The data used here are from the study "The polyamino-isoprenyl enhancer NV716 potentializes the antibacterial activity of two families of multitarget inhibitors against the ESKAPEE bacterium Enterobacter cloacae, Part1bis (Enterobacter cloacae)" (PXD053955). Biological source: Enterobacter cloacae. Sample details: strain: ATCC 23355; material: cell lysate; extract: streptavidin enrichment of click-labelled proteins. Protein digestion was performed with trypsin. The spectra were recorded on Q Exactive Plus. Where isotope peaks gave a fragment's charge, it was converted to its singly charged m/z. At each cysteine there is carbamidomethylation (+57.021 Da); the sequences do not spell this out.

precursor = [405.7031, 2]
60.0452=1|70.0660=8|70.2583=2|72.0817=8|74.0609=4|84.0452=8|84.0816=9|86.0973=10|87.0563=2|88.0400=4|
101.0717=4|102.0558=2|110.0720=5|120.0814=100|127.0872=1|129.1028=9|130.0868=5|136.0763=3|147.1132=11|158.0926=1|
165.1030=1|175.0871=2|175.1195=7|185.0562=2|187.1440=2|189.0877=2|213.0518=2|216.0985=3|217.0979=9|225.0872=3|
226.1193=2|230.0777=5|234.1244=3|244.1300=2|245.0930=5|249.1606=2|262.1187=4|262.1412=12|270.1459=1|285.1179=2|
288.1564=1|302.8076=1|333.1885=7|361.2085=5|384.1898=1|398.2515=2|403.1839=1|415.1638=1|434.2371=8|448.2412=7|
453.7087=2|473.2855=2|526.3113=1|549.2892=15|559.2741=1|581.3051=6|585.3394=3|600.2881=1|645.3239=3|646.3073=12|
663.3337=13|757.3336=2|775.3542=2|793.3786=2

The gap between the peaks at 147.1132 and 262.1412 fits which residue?
They sit 115.0280 apart, and that matches aspartate (D) (residue mass 115.0269).

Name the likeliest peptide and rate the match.
FNTSVDK [confident]

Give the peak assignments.
120.0814 → imm. F
549.2892 → y5
663.3337 → y6
262.1412 → y2
646.3073 → y6-17
147.1132 → y1
84.0816 → imm. K-17
129.1028 → y1-18
72.0817 → imm. V
448.2412 → y4
130.0868 → y1-17
245.0930 → b2-17
361.2085 → y3
88.0400 → imm. D
74.0609 → imm. T
262.1187 → b2
645.3239 → y6-18
216.0985 → NT internal
234.1244 → a2
87.0563 → imm. N
189.0877 → TS internal
244.1300 → y2-18
270.1459 → TSV-18 internal
60.0452 → imm. S
403.1839 → TSVD internal
288.1564 → TSV internal

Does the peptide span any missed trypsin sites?
Missed cleavages: none.

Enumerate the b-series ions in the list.
b2.

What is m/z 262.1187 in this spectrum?
Ion b2 is the peak at m/z 262.1187: the first 2 residues (FN), charge 1+.